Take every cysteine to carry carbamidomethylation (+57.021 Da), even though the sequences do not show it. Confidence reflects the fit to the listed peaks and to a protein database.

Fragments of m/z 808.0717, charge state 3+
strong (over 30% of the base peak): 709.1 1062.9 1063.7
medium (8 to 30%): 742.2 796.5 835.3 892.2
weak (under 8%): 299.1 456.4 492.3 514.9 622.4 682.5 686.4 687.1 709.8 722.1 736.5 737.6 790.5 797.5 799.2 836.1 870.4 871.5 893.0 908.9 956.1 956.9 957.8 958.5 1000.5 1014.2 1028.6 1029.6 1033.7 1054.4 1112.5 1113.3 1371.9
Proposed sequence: QAVPLMNPEAPFVGTGMEHVAAR, almost certain, 99%
Modified residues: none
Error: -0.0 ppm
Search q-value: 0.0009
Protein: DNA-directed RNA polymerase subunit beta (rpoB, A6QEJ4)
Taxon: Staphylococcus aureus
Precursor neutral mass: 2421.193 Da
Fragment assignments: 686.4 -> y13^2 | 709.1 -> y20^3 | 722.1 -> y14^2 | 796.5 -> b16-18^2 | 835.3 -> y16^2 | 870.4 -> y8 | 871.5 -> y8 iso1 | 892.2 -> y17^2 | 957.8 -> y18^2 | 1028.6 -> y10 | 1029.6 -> y10 iso1 | 1062.9 -> y20^2 | 1112.5 -> y21^2

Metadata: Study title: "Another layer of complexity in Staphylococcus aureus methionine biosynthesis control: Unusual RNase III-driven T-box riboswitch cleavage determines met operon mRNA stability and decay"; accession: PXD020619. Derived from Staphylococcus aureus subsp. aureus str. Newman. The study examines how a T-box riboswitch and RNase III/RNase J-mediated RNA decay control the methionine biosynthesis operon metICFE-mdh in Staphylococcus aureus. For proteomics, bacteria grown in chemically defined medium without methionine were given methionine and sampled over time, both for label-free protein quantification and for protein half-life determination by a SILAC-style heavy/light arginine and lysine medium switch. The proteins were cleaved with trypsin. Low-resolution MS/MS; allow 0.5 m/z on fragment masses.